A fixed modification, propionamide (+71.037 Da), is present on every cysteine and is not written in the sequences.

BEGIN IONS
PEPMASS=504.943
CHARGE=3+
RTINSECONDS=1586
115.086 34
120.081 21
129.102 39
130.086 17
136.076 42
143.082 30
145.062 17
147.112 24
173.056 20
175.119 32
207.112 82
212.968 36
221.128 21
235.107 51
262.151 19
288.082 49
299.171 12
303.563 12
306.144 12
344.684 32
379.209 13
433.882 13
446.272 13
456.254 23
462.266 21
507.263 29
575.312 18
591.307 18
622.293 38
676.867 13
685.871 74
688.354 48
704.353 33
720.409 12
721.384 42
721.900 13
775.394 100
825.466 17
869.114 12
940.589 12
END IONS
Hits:
1. AAGARPLTSPESLSR	0.99
Modifications: none; Formula: C63H109N21O22; Calculated mass: 1511.8056 Da; Share of listed intensity explained: 43%; Bond coverage: 8 of 14; Precursor neutral mass: 1511.807 Da; Stretches of unproven order: G3-T8, S12-L13
Fragment matches: 775.394 is y7, 685.871 is y13^2, 688.354 is y6, 721.384 is y14^2, 115.086 is a2, 175.119 is y1, 344.684 is y6^2, 143.082 is b2, 507.263 is b6-NH3, 462.266 is y4, 262.151 is y2, 591.307 is y5, 676.867 is y13-H2O^2, 720.409 is b8-H2O

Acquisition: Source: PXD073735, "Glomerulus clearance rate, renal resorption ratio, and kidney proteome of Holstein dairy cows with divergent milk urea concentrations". In terms of species, the sample is from Bos taurus. Experimental condition: strain: German Holstein; material: kidney cortex and medulla; medium: total mixed ration, 15% crude protein. Digestion of the proteins employed trypsin. Instrument for these spectra: Q Exactive HF.